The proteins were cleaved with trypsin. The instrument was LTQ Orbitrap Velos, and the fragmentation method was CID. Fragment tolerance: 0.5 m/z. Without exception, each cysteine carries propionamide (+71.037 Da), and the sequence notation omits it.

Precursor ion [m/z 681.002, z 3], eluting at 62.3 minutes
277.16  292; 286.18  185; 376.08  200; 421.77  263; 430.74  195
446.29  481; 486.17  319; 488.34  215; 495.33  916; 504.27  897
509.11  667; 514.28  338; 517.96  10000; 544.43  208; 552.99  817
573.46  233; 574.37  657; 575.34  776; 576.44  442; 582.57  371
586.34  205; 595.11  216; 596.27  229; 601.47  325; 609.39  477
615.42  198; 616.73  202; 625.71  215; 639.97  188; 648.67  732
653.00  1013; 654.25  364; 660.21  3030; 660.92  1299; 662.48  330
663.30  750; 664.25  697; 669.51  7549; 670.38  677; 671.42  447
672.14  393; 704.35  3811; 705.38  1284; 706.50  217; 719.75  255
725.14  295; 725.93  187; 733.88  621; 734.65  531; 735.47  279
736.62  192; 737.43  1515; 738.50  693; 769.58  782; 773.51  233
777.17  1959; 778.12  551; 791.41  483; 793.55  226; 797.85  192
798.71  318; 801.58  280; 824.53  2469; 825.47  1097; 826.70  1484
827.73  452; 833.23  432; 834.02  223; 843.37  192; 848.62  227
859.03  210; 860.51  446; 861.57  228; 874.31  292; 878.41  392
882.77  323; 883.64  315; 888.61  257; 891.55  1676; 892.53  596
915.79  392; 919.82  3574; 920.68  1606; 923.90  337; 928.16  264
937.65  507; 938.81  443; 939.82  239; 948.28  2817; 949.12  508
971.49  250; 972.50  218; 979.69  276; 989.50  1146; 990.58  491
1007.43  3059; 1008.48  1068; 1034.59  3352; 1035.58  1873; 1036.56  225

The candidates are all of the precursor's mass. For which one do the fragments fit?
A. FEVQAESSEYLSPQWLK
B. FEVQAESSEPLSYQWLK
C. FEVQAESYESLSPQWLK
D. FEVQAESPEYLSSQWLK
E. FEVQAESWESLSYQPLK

B = FEVQAESSEPLSYQWLK. Matched b and y ions stand at 20 for A, 22 for B, 16 for C, 17 for D and 15 for E.

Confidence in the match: near certain
Peaks accounted for: 277.16 b2; 446.29 y3; 495.33 b9-H2O++; 504.27 b4; 517.96 y8++; 552.99 b10++; 574.37 y4; 575.34 b5; 653.00 b12++; 669.51 y11++; 704.35 b6; 705.38 b6 13C; 737.43 y5; 738.50 y5 13C; 791.41 b7; 824.53 y6; 825.47 y6 13C; 878.41 b8; 891.55 b15++; 948.28 b16++; 989.50 b9-H2O; 990.58 b9-H2O 13C; 1007.43 b9; 1008.48 b9 13C; 1034.59 y8; 1035.58 y8 13C